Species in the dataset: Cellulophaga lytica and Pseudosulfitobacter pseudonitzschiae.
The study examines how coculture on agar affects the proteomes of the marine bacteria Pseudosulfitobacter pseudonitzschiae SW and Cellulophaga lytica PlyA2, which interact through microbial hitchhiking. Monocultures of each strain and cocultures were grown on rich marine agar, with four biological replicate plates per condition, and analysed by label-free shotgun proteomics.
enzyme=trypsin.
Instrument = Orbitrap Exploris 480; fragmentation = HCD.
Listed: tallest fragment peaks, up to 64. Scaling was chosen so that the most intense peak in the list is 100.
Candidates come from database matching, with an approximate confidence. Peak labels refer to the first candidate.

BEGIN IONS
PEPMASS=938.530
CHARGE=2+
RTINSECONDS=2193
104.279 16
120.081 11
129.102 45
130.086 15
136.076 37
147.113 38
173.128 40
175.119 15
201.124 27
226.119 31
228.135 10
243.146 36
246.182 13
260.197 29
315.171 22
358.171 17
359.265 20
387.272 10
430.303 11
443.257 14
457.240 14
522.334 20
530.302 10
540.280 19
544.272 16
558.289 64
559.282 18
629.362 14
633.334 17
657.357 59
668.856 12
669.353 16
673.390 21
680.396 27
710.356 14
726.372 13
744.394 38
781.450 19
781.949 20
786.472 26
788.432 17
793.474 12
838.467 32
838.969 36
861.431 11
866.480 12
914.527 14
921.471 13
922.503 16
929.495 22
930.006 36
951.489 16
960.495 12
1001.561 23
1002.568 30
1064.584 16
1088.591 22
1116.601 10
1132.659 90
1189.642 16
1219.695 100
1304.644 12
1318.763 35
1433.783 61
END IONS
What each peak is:
147.113,y1
260.197,y2
359.265,y3
522.334,y4
680.396,y6
793.474,y7
1132.659,y10
1219.695,y11
1318.763,y12
1433.783,y13
781.450,y14^2
838.467,y15^2
201.124,b2
315.171,b3
443.257,b4
558.289,b5
657.357,b6
744.394,b7
129.102,y1-H2O
130.086,y1-NH3
540.280,b5-H2O
726.372,b7-H2O
633.334,b12-H2O^2
668.856,b13-H2O^2
669.353,b13-NH3^2
173.128,a2
629.362,a6
930.006,precursor-NH3^2
228.135,IN internal
243.146,NK internal
358.171,NKD internal
457.240,NKDV internal
136.076,Y immonium
781.949,y14^2 M+1
838.969,y15^2 M+1
Possible peptides:
1. SINKDVSPIELSAYVLK: 0.99
Modified residues: none; Elemental formula: C85H142N20O27; Explained intensity: 70%; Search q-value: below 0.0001; Protein match: Heat shock protein 70 (Celly_2124, F0REX0); Protein positions: 84-100; Organism: Cellulophaga lytica; Precursor neutral mass: 1875.045 Da; Order not fixed by the main ion series: S1-I2, P8-E10, S12-A13